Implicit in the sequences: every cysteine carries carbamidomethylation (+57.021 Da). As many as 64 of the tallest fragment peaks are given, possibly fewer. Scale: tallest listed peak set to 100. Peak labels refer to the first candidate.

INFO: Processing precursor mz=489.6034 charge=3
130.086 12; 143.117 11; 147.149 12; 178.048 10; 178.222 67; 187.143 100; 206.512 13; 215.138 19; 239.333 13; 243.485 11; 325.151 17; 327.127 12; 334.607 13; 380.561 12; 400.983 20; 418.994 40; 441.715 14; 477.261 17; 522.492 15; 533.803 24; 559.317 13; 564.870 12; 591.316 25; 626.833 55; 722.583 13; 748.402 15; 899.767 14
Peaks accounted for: y6 (559.317); y10^2+ (477.261); y11^2+ (533.803); y12^2+ (591.316); y13^2+ (626.833); b2 (215.138); y1-17 (130.086); a2 (187.143)
Candidate: TLADLGLSHAGNVAK
Estimated confidence: 0.90
PTMs: none | Formula: C63H107N19O21 | Calculated mass: 1465.7889 Da | Error: -0.4 ppm | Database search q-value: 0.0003

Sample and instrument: For digestion, trypsin was used. Acquisition: HCD on Orbitrap Fusion Lumos.